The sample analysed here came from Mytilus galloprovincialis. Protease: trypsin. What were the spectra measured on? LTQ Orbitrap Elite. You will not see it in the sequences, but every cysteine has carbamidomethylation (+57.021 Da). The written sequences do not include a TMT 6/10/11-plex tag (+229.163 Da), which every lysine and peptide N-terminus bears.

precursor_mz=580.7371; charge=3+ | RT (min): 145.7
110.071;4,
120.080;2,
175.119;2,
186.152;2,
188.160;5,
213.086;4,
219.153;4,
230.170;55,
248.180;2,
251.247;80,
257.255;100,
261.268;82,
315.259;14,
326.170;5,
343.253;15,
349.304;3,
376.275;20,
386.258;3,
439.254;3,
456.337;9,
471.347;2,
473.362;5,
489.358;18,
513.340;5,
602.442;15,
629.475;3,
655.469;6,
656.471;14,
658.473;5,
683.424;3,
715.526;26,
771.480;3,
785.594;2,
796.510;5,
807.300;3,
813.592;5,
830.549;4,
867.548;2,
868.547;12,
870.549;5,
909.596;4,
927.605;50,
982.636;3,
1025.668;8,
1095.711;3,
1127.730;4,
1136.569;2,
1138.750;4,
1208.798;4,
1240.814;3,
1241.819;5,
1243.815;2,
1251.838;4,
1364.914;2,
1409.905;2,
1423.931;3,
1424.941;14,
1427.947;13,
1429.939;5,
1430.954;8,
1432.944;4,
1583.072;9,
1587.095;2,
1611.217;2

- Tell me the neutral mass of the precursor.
  Subtract 1.00728 from the m/z and multiply the result by 3: 1739.189 Da.

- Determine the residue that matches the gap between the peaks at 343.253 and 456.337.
  The separation is 113.084, consistent with leucine or isoleucine (L/I) at residue mass 113.084.

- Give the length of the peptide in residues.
  Number of residues: 9.

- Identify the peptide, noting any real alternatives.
  LLKPDILIK
Estimated confidence: firm
Other contenders: -

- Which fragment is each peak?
  m/z 376.28: y1
m/z 489.36: y2
m/z 602.44: y3
m/z 715.53: y4
m/z 830.55: y5
m/z 927.61: y6
m/z 343.25: b1
m/z 456.34: b2
m/z 813.59: b3
m/z 1025.67: b5
m/z 513.34: b5 2+
m/z 1138.75: b6
m/z 1251.84: b7
m/z 1364.91: b8
m/z 471.35: y2-H2O
m/z 909.60: y6-H2O
m/z 315.26: a1
m/z 785.59: a3
m/z 326.17: internal PDI
m/z 439.25: internal PDIL
m/z 683.42: internal LKPD
m/z 230.17: cleaved tag

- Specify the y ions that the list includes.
  y1, y2, y3, y4, y5 and y6.

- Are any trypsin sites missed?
  No, none.